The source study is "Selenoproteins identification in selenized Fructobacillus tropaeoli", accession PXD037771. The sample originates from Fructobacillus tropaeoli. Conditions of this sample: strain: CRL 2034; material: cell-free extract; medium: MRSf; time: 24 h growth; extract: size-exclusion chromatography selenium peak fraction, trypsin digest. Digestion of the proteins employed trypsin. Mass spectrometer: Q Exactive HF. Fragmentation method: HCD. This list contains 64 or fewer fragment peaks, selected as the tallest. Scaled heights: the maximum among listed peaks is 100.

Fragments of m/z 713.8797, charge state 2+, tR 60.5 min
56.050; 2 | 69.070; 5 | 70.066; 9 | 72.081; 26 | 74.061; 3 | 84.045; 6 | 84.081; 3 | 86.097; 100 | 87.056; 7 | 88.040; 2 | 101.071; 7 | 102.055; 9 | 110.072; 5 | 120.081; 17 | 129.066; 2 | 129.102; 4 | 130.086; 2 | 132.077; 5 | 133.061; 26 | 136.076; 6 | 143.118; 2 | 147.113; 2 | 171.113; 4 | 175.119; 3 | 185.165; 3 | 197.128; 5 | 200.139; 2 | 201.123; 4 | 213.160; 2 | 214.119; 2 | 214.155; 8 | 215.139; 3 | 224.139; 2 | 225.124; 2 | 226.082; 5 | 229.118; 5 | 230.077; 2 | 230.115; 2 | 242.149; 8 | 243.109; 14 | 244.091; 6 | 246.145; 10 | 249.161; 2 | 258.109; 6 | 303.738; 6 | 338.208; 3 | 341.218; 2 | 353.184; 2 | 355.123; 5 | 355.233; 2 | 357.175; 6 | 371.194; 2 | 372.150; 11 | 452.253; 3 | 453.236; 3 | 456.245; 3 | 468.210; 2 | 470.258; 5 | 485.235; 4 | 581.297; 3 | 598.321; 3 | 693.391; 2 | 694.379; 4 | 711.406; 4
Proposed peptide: QILDQLVNQEIN
ID confidence: 0.99
Modifications: none; Molecular formula: C61H103N17O22; Monoisotopic mass: 1425.7464 Da; Intensity explained: 75%; Bond coverage: 7 of 11; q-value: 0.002; Measured neutral mass: 1425.745 Da; Residues the ladder does not order: Q1-I2, V7-E10
Assigned peaks:
imm L/I: 86.097
y1: 133.061
imm V: 72.081
internal NQ: 243.109
internal NQE: 372.150
y2: 246.145
imm E: 102.055
b2: 242.149
a2: 214.155
a1: 101.071
imm N: 87.056
imm E-H2O: 84.045
y3-H2O: 357.175
internal QE: 258.109
internal DQ: 244.091
b4: 470.258
y2-NH3: 229.118
b6-NH3: 694.379
y4-H2O: 485.235
b6: 711.406
b5: 598.321
internal LV-CO: 185.165
b5-NH3: 581.297
b4-H2O: 452.253
internal DQLV: 456.245
b4-NH3: 453.236
b3-NH3: 338.208
b2-NH3: 225.124
internal QLV: 341.218
internal QEI: 371.194
internal VN: 214.119
internal QEI-H2O: 353.184
b6-H2O: 693.391
b2-H2O: 224.139
imm D: 88.040
internal LV: 213.160
b3: 355.233
internal QE-CO: 230.115